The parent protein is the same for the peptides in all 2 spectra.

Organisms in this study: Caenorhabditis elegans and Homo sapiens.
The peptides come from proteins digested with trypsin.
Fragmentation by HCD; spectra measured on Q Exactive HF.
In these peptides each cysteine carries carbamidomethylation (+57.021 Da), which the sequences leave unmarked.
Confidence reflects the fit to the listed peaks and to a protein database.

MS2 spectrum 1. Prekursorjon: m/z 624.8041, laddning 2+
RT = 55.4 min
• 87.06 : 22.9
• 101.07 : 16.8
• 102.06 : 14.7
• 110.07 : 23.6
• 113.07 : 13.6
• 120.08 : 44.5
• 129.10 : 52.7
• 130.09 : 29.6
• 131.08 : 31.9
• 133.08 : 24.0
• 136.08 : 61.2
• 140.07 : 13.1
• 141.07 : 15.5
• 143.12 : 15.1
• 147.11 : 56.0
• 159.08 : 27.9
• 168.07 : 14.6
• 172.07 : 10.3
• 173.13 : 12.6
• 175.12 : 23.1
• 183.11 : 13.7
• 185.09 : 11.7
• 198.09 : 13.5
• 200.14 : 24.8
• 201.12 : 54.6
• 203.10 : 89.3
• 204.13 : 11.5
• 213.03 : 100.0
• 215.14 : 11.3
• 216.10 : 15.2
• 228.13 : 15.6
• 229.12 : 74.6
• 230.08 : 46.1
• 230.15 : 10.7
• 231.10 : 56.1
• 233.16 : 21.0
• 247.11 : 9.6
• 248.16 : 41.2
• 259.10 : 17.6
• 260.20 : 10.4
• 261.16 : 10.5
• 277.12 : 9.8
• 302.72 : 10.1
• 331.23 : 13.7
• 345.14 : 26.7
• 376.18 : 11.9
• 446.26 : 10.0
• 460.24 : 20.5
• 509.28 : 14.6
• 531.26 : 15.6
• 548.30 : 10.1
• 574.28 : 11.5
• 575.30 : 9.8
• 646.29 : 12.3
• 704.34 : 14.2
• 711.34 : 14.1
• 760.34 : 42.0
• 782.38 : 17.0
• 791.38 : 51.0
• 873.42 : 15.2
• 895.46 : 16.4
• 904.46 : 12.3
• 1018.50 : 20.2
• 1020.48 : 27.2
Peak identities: 147.11 y1, 260.20 y2, 331.23 y3, 446.26 y4, 575.30 y5, 704.34 y6, 791.38 y7, 904.46 y8, 1018.50 y9, 574.28 y10^2, 231.10 b2, 345.14 b3, 129.10 y1-18, 130.09 y1-17, 203.10 a2, 87.06 N immonium, 102.06 E immonium
Sequence: TENLSEEDALK
Reliability: 0.99
Likely interfering peptide: VEFINDQNNR/2 at m/z 624.80, with 175.12 y1, 229.12 b2, 376.18 b3, 531.26 y4, 646.29 y5, 760.34 y6, 873.42 y7, 1020.48 y8

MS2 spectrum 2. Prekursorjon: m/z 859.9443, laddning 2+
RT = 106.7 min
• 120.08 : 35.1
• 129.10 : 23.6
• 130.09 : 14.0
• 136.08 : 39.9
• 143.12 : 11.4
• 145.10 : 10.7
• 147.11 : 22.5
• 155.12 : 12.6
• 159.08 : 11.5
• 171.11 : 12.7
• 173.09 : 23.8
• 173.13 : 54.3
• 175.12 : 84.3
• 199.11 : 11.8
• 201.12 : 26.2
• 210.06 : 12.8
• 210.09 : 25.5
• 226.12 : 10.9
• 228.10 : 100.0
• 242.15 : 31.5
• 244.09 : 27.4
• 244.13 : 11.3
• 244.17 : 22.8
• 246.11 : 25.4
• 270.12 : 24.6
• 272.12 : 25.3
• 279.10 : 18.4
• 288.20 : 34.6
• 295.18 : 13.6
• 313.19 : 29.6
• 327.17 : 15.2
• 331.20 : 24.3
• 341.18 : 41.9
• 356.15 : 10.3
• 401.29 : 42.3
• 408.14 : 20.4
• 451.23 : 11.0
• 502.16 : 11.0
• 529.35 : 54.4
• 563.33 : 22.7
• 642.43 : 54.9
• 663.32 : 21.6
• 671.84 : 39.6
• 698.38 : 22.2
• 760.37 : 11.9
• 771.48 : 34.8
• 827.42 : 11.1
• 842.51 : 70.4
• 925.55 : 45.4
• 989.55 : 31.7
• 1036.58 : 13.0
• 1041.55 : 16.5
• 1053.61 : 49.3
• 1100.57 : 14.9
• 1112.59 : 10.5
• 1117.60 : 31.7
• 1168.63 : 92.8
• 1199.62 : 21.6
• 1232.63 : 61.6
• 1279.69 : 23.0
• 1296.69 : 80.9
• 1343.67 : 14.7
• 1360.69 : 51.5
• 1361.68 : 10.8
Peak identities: 175.12 y1, 288.20 y2, 401.29 y3, 529.35 y4, 642.43 y5, 771.48 y6, 842.51 y7, 989.55 y8, 1117.60 y9, 1232.63 y10, 1360.69 y11, 159.08 b2, 246.11 b3, 925.55 y8-64, 1053.61 y9-64, 1100.57 y9-17, 1168.63 y10-64, 1296.69 y11-64, 1343.67 y11-17, 671.84 y11-18^2, 228.10 b3-18, 341.18 b4-18, 173.13 int. SI-28, 201.12 int. SI, 242.15 int. IQ, 244.09 int. QD
Sequence: GTSIQDQM[+15.9949]AEIQLIR
Reliability: 0.99

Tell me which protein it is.
TOG domain-containing protein (gcn-1, B3CJ34, Caenorhabditis elegans).